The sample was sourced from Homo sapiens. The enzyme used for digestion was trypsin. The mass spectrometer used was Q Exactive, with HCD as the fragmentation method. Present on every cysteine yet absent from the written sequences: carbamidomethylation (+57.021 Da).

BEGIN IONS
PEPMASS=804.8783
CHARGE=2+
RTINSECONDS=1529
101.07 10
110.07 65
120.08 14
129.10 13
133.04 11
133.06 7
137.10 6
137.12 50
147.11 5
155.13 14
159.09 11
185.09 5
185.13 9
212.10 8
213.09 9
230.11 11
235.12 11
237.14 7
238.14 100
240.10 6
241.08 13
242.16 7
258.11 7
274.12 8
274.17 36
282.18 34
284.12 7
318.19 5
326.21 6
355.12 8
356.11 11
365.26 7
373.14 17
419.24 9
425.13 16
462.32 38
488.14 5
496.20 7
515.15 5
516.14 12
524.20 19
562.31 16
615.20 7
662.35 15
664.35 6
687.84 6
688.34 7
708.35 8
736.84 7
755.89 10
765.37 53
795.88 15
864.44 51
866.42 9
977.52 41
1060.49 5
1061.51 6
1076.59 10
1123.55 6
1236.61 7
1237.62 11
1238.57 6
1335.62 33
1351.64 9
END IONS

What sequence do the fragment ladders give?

The precursor is at m/z 804.8783, its charge is 2+, and its neutral mass is 1607.742 Da.

y series, C-terminal residue first, counted from water plus a proton (19.018):
y1 185.13: +166.11 = R(+10.01)
y2 282.18: +97.05 = P
y3 419.24: +137.06 = H
y 708.35: +289.11 = residues left unassigned
y 765.37: +57.02 = G
y 864.44: +99.07 = V
y 977.52: +113.08 = L/I
y 1076.59: +99.07 = V
y 1236.61: +160.02 = C(+57.02)
y 1351.64: +115.03 = D
Taking the last y ion from MH+ leaves 257.11 = a mass that would fit A + W, or E + Q

b series, N-terminal residue first, counted from a proton (1.007):
b2 258.11: +257.10 = a mass that would fit A + W, or C(+57.02) + P, or E + Q
b3 373.14: +115.03 = D

Sequence with mass gaps: [257.10 Da]DCVLVG[289.11 Da]HPR[+10.0083]. I and L are not distinguished.

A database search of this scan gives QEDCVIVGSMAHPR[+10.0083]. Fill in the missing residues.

Gap 257.10 -> QE (257.101)
Gap 289.11 -> SMA (289.110)
Peptide mass: 1607.742 Da (calculated).

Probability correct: 99%
Peak labels: 101.07 (a1); 110.07 (imm H); 133.04 (imm C(cam)); 185.13 (y1); 230.11 (a2); 235.12 (HP internal); 240.10 (b2-H2O); 241.08 (b2-NH3); 258.11 (b2); 282.18 (y2); 355.12 (b3-H2O); 356.11 (b3-NH3); 373.14 (b3); 419.24 (y3); 515.15 (b4-H2O); 516.14 (b4-NH3); 615.20 (b5-NH3); 708.35 (y6); 765.37 (y7); 795.88 (prec-H2O²⁺); 864.44 (y8); 977.52 (y9); 1076.59 (y10); 1236.61 (y11); 1351.64 (y12)